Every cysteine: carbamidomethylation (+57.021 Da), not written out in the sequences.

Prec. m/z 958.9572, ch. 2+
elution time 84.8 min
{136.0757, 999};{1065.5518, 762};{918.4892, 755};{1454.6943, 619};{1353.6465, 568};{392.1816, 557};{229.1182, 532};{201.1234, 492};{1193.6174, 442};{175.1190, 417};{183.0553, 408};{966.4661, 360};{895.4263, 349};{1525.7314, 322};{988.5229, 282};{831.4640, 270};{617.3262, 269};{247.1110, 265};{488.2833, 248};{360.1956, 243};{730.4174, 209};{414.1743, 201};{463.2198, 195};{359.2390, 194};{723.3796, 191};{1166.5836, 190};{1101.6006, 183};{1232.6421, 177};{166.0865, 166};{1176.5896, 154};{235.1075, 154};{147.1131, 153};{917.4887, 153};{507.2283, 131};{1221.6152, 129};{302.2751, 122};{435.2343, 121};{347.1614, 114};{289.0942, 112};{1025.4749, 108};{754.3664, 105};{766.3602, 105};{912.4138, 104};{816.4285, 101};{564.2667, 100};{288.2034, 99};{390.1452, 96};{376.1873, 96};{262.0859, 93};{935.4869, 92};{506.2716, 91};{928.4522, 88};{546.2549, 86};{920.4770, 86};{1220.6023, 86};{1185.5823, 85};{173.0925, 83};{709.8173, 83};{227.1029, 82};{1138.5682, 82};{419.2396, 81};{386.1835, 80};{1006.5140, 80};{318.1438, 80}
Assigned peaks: 136.0757 = imm(Y), 173.0925 = int(AT), 175.1190 = y1, 201.1234 = a2, 229.1182 = b2, 235.1075 = int(YA), 262.0859 = int(TC), 288.2034 = y2, 289.0942 = int(CQ), 359.2390 = y3, 390.1452 = int(TCQ), 392.1816 = b3, 463.2198 = b4, 488.2833 = y4, 546.2549 = b5-H2O, 564.2667 = b5, 617.3262 = y5, 754.3664 = y13-H2O^2, 831.4640 = y7, 918.4892 = y8, 1065.5518 = y9, 1176.5896 = y10-NH3, 1193.6174 = y10, 1353.6465 = y11, 1454.6943 = y12, 1525.7314 = y13
Possible identities: {"DLYATCQFSTLEEAIR": "99%"}
Modifications: only the fixed ones
Molecular formula: C83H129N21O29S
Backbone bonds with an ion: 13 of 15
From protein: HTH La-type RNA-binding domain-containing protein (Esi_0260_0032, D7FTW6)
Residues: 245-260
Order taken from the database: D1-L2, T10-L11

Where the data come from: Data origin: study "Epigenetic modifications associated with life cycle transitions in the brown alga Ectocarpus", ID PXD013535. The sample is from Ectocarpus siliculosus. Sample conditions: strain: Ec32; material: histones from isolated nuclei; extract: acid-extracted histones, SDS-PAGE gel band, protease digest. Digestion protease: trypsin. Acquired on Q Exactive HF-X with HCD.